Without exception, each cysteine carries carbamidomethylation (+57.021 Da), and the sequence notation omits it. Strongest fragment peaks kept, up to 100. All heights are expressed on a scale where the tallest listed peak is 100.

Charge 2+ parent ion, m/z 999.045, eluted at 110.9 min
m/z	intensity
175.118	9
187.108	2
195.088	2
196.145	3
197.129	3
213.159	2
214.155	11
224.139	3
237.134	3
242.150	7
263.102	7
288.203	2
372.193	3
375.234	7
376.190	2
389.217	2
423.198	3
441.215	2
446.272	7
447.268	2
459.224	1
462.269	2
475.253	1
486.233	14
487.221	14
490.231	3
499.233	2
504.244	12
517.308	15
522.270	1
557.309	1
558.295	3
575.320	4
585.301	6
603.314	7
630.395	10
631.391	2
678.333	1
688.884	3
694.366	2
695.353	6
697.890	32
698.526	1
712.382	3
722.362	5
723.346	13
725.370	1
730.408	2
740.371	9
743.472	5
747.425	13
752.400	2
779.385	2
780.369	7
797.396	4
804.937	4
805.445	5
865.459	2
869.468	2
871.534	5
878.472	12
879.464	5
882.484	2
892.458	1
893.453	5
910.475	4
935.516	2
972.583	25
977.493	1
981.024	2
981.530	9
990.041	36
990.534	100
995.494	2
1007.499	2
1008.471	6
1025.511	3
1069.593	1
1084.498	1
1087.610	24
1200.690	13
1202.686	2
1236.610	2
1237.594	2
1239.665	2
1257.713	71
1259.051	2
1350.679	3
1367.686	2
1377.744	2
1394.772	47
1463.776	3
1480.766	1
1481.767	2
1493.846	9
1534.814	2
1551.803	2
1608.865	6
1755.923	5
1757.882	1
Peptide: QIFDVHGLDTQIIAASIR [99%]
Formula: C89H145N25O27; Monoisotopic mass: 1996.0742 Da; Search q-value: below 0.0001; From protein: Probable transaldolase (tal, A0ABM5M2D4); Protein positions: 150-167; Species: Bacillus atrophaeus; Neutral mass: 1996.075 Da
Peak assignments: 175.118 [y1], 195.088 [internal HG], 214.155 [a2], 224.139 [b2-H2O], 237.134 [internal VH], 242.150 [b2], 263.102 [internal FD], 288.203 [y2], 372.193 [b3-NH3], 375.234 [y3], 389.217 [b3], 423.198 [internal HGLD], 446.272 [y4], 475.253 [internal IFDV], 486.233 [b4-H2O], 487.221 [b4-NH3], 499.233 [internal FDVH], 504.244 [b4], 517.308 [y5], 575.320 [a5], 585.301 [b5-H2O], 603.314 [b5], 630.395 [y6], 688.884 [y13-H2O++], 697.890 [y13++], 722.362 [b6-H2O], 723.346 [b6-NH3], 740.371 [b6], 743.472 [y7], 747.425 [y14++], 779.385 [b7-H2O], 780.369 [b7-NH3], 797.396 [b7], 804.937 [y15++], 805.445 [y15++ 13C], 869.468 [y16-H2O++], 871.534 [y8], 878.472 [y16++], 882.484 [a8], 892.458 [b8-H2O], 893.453 [b8-NH3], 910.475 [b8], 972.583 [y9], 990.041 [parent-H2O++], 990.534 [parent-NH3++], 1007.499 [b9-H2O], 1008.471 [b9-NH3], 1025.511 [b9], 1069.593 [y10-H2O], 1087.610 [y10], 1200.690 [y11], 1257.713 [y12], 1367.686 [b12], 1377.744 [y13-NH3], 1394.772 [y13], 1480.766 [b13], 1481.767 [b13 13C], 1493.846 [y14], 1551.803 [b14], 1608.865 [y15], 1755.923 [y16]

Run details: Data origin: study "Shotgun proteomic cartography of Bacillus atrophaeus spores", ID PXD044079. This sample is of Bacillus atrophaeus ATCC 9372 origin. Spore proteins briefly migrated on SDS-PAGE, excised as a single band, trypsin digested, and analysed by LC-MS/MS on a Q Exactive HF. Digestion was done with trypsin. Spectra from Q Exactive HF.